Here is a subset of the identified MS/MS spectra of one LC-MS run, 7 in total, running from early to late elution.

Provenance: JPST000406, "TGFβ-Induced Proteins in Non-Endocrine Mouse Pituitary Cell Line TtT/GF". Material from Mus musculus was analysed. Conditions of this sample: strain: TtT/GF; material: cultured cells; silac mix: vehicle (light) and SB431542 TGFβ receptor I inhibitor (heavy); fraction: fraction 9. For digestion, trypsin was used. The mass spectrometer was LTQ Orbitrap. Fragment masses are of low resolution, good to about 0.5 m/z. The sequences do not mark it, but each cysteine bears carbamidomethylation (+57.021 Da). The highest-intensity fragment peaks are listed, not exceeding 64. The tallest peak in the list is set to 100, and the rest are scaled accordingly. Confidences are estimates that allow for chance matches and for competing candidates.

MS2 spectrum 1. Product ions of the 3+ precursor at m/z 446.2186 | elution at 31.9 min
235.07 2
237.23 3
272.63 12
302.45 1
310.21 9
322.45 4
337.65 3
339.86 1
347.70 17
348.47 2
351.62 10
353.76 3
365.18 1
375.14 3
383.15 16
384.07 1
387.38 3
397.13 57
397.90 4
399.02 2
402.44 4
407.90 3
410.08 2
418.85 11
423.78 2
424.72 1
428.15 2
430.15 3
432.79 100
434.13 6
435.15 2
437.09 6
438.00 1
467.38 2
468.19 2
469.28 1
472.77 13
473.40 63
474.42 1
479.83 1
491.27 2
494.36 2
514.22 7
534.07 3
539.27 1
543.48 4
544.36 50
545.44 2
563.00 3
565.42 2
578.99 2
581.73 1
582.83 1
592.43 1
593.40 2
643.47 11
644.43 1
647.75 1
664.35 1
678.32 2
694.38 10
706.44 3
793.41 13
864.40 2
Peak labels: y3++ (237.23), y4++ (272.63), y2+ (310.21), b6++ (347.70), b7++ (397.13), b8++ (432.79), y3+ (473.40), y3+ 13C (474.42), y8++ (494.36), b9++ (514.22), y4+ (544.36), y4+ 13C (545.44), y9++ (563.00), y5+ (643.47), y5+ 13C (644.43), b6+ (694.38), b7+ (793.41), b8+ (864.40)
Top hit: DPHLACVAYER(+6.02)
Confidence: 0.99
Monoisotopic mass: 1335.6337 Da | Explained intensity: 72%

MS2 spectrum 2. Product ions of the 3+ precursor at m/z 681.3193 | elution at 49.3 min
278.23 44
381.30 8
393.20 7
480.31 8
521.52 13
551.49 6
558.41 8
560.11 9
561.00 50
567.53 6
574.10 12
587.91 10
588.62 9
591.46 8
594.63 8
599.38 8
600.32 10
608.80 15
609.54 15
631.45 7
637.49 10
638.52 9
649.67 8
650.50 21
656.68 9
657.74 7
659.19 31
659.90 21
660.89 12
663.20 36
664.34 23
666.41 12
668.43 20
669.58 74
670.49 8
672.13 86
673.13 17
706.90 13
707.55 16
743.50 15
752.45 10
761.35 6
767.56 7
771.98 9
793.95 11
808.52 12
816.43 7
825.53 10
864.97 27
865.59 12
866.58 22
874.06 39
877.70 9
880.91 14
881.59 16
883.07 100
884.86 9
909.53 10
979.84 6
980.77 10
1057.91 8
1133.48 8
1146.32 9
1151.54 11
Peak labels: y2+ (278.23), y3+ (393.20), y4+ (521.52), b9-H2O++ (558.41), y9-H2O++ (561.00), b9++ (567.53), b11++ (668.43), y5+ (707.55), y6+ (808.52), b13-H2O++ (816.43), b13++ (825.53), y14++ (866.58), b14-H2O++ (874.06), b14++ (883.07), y7+ (909.53), b9+ (1133.48)
Top hit: YFLNHNDQTTTWQDPR(+6.02)
Confidence: 0.99
Monoisotopic mass: 2040.9385 Da | Explained intensity: 34%

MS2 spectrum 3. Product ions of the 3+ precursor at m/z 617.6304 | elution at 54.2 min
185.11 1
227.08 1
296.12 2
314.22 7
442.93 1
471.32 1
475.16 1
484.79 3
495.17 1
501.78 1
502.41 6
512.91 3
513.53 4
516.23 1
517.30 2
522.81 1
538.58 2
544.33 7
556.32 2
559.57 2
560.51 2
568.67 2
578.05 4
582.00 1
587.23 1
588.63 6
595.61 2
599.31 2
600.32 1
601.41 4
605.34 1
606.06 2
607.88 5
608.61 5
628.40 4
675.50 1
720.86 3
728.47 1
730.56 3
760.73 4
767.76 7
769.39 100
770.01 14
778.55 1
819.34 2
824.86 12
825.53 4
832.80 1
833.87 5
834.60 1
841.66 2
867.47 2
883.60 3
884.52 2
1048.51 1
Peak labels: b3-H2O+ (296.12), b3+ (314.22), y8++ (484.79), y4+ (502.41), y13+++ (513.53), y9++ (578.05), y5+ (601.41), y10++ (628.40), y12++ (720.86), y6+ (730.56), y13++ (769.39), y14-H2O++ (824.86), y14++ (833.87), y7+ (867.47), b8+ (883.60), b8+ 13C (884.52)
Top hit: SPEPGQTWTHEVFSSR(+6.02)
Confidence: 0.99
Monoisotopic mass: 1849.8691 Da | Explained intensity: 62%

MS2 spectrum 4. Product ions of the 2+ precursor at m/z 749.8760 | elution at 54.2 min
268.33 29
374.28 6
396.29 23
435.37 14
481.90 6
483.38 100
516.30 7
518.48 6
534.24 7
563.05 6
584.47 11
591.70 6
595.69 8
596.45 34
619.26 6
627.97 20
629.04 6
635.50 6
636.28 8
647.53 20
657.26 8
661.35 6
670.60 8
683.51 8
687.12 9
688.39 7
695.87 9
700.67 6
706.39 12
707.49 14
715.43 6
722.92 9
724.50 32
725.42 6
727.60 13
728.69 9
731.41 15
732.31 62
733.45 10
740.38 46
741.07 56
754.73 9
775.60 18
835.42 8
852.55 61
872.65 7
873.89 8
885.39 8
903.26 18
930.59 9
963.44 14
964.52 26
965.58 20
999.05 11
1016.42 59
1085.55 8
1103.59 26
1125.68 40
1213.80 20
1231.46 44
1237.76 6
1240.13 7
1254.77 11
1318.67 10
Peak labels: y2+ (268.33), b3+ (374.28), y3+ (396.29), y4+ (483.38), b4-H2O+ (516.30), b4+ (534.24), y5+ (596.45), y10++ (627.97), b5+ (647.53), y6-H2O+ (706.39), y6-NH3+ (707.49), y6+ (724.50), y6+ 13C (725.42), precursor-H2O++ (741.07), y7-NH3+ (835.42), y7+ (852.55), b7-H2O+ (885.39), b8+ (1016.42), b9-H2O+ (1085.55), b9+ (1103.59), y9+ (1125.68), y10-NH3+ (1237.76), y10+ (1254.77), b11+ (1318.67)
Top hit: MIECIQQLSQSR(+6.02)
Confidence: 0.99
Monoisotopic mass: 1497.7375 Da | Explained intensity: 53%

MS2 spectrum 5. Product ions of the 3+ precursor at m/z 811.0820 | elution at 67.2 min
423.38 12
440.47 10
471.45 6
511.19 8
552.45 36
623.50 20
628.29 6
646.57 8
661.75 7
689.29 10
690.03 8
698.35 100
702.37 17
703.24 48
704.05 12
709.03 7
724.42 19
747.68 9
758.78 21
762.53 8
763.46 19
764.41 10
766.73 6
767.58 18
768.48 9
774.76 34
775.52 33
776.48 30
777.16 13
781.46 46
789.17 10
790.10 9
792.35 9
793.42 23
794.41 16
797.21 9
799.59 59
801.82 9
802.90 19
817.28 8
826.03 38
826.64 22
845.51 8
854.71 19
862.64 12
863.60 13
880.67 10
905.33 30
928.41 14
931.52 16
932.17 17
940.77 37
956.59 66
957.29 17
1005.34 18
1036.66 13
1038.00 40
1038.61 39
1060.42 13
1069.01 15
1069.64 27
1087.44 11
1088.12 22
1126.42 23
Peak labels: y3+ (423.38), y4+ (552.45), y5+ (623.50), b6-H2O+ (628.29), b6+ (646.57), b13++ (698.35), y6+ (724.42), y7-H2O+ (763.46), y7-H2O+ 13C (764.41), y7+ (781.46), b16++ (826.03), b17-H2O++ (845.51), b17++ (854.71), y8+ (880.67), b18++ (905.33), b19++ (940.77), b20++ (1005.34), y10+ (1036.66), b21++ (1069.01), b22++ (1126.42)
Top hit: STEPCAHLLVSSIGVVGTAEQNR(+6.02)
Confidence: 0.99
Monoisotopic mass: 2430.2269 Da | Explained intensity: 37%

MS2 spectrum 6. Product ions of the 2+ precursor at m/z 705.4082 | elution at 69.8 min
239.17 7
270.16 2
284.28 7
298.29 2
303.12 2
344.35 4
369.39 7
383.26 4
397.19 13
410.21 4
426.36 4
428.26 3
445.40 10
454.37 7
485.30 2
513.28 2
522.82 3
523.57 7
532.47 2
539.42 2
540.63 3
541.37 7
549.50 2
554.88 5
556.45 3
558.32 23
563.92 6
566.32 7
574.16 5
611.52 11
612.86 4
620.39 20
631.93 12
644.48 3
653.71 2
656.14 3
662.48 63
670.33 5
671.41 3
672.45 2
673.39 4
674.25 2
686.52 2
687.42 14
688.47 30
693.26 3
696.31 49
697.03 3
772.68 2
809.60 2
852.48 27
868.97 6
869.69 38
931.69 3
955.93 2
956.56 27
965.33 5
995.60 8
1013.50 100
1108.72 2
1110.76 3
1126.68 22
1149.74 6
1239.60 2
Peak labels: b3+ (284.28), y2+ (344.35), a4+ (369.39), b4+ (397.19), a5+ (426.36), y3-NH3+ (428.26), y3+ (445.40), b5+ (454.37), y4+ (558.32), y10++ (563.92), y11-H2O++ (611.52), b7-H2O+ or y11++ (620.39), y5+ (673.39), y5+ 13C (674.25), precursor-H2O++ (696.31), b9+ (852.48), y7+ (869.69), y8+ (956.56), y9-H2O+ (995.60), y9+ (1013.50), y10-H2O+ (1108.72), y10+ (1126.68)
Top hit: VALIGSPVDLTYR(+6.02)
Confidence: 0.99
Monoisotopic mass: 1408.8021 Da | Explained intensity: 61%

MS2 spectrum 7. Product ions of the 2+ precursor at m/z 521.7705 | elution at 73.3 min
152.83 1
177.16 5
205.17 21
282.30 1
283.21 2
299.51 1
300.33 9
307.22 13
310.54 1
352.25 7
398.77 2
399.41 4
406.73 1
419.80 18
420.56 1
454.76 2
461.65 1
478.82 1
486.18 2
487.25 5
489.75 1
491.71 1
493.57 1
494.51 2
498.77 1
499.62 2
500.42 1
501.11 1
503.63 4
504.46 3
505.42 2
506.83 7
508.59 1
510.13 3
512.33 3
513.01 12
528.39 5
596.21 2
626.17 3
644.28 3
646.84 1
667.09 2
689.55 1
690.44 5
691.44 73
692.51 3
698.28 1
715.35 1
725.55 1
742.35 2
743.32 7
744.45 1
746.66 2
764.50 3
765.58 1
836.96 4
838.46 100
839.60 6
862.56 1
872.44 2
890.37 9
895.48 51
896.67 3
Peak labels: a2+ (177.16), b2+ (205.17), y2+ (300.33), b3+ (352.25), y3+ (399.41), y6++ (419.80), a4+ (487.25), precursor-H2O++ (513.01), y4+ (528.39), b5+ (644.28), y5+ (691.44), y5+ 13C (692.51), b6+ (743.32), b6+ 13C (744.45), y6+ (838.46), y6+ 13C (839.60), b7+ (890.37), y7+ (895.48), y7+ 13C (896.67)
Top hit: FGFYEVFK(+6.02)
Confidence: 0.99
Monoisotopic mass: 1041.5267 Da | Explained intensity: 78%